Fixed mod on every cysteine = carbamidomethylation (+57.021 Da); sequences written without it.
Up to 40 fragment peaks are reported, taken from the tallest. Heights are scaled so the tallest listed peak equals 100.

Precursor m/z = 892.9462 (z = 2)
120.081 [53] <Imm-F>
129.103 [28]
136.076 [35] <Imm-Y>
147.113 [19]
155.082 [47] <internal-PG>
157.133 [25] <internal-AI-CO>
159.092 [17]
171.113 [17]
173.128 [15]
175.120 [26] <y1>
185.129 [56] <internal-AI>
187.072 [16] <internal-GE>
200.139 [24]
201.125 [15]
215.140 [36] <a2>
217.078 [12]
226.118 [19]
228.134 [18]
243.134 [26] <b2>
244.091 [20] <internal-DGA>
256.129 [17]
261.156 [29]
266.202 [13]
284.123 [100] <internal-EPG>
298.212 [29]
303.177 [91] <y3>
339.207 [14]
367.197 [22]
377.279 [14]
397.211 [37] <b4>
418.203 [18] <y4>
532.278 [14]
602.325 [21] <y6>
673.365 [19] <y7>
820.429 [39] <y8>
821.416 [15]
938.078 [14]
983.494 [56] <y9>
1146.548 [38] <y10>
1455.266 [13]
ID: LEPGELYYFAAIDGAR
Confidence: confident, 99%
Close rivals: n/a
Bond coverage: 10 of 15
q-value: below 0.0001
Source protein: 3-hydroxyacyl-[acyl-carrier-protein] dehydratase FabZ (fabZ, B4F259)
Position in protein: 84-99
Species: Proteus mirabilis

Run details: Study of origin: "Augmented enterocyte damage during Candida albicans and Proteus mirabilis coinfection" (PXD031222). The study covers Candida albicans and Proteus mirabilis HI4320. Experimental condition: strain: HI4320; medium: KBM cell culture medium; treatment: none (unconditioned medium); time: 5 h. The peptides come from proteins digested with trypsin. Data were collected on Q Exactive HF.